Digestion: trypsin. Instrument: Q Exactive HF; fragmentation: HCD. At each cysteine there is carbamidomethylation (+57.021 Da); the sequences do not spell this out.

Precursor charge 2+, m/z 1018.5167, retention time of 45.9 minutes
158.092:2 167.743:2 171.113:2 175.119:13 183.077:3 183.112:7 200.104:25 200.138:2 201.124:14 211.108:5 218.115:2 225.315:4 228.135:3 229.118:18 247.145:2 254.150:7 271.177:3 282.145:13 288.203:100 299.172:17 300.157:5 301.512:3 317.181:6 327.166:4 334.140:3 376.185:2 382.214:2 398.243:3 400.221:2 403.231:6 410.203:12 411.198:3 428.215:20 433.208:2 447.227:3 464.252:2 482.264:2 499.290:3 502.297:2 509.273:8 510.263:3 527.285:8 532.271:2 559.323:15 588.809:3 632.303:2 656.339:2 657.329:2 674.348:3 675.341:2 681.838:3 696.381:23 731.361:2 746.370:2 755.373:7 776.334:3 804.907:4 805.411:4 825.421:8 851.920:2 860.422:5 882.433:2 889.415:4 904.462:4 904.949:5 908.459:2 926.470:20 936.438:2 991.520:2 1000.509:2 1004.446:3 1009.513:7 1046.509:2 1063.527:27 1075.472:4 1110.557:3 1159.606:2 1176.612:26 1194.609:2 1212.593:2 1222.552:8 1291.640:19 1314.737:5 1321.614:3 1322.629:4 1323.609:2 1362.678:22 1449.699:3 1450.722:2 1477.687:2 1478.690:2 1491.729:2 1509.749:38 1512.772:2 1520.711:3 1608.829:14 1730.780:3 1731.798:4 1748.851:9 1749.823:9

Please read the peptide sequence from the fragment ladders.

Neutral mass 2035.019 Da (precursor m/z 1018.5167, 2+).

y fragments, read from the C-terminus, starting with one water and one proton (19.018):
y1 175.119: +156.101 = R
y2 288.203: +113.084 = L/I
y3 403.231: +115.028 = D
y4 502.297: +99.066 = V
y5 559.323: +57.026 = G
y6 696.381: +137.058 = H
y7 825.421: +129.040 = E
y8 926.470: +101.049 = T
y9 1063.527: +137.057 = H
y10 1176.612: +113.085 = L/I
y11 1291.640: +115.028 = D
y12 1362.678: +71.038 = A
y13 1509.749: +147.071 = F
y14 1608.829: +99.080 = V
Delta (MH+ - last y): 427.20 = a stretch that the mass alone does not identify

Beginning at a proton (1.007), read the b ions from the N-terminus:
b2 229.118: +228.111 = a gap (could be D + L/I, or E + V, or M + P, in either order)
b3 300.157: +71.039 = A
b4 428.215: +128.058 = Q
b5 527.285: +99.070 = V
b6 674.348: +147.063 = F
b? 860.422: +186.074 = a gap (could be W, or A + D, or E + G, in either order)
b? 1110.557: +250.135 = a gap (could be H + L/I, in either order)
b? 1477.687: +367.130 = a stretch that the mass alone does not identify

Together the steps give <228.111>AQVFADLHTEHGVDLR, with each open stretch written as its mass. Leu and Ile weigh the same, so both are written L.

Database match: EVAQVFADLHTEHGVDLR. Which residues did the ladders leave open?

- EV: calculated 228.111, observed 228.111
Calculated mass 2035.012 Da; observed 2035.019 Da.

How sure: 0.99
Marked peaks: 158.092 y1-NH3, 171.113 VA internal, 175.119 y1, 200.104 AQ internal, 200.138 QV-CO internal, 201.124 a2, 211.108 b2-H2O, 228.135 QV internal, 229.118 b2, 247.145 VF internal, 271.177 y2-NH3, 282.145 b3-H2O, 288.203 y2, 299.172 VAQ internal, 300.157 b3, 334.140 FAD internal, 398.243 VAQV internal, 400.221 a4, 403.231 y3, 410.203 b4-H2O, 428.215 b4, 433.208 VFAD internal, 447.227 FADL internal, 499.290 a5, 502.297 y4, 509.273 b5-H2O, 510.263 b5-NH3, 527.285 b5, 532.271 y9++, 559.323 y5, 588.809 y10++, 656.339 b6-H2O, 657.329 b6-NH3, 674.348 b6, 681.838 y12++, 696.381 y6, 746.370 y13-H2O++, 755.373 y13++, 804.907 y14++, 805.411 y14++ isotope, 825.421 y7, 860.422 b8, 904.462 y16++, 908.459 y8-H2O, 926.470 y8, 1009.513 p-H2O++, 1046.509 y9-NH3, 1063.527 y9, 1110.557 b10, 1159.606 y10-NH3, 1176.612 y10, 1291.640 y11, 1322.629 b12-H2O, 1323.609 b12-NH3, 1362.678 y12, 1477.687 b13, 1478.690 b13 isotope, 1491.729 y13-H2O, 1509.749 y13, 1608.829 y14, 1731.798 b16-NH3, 1748.851 b16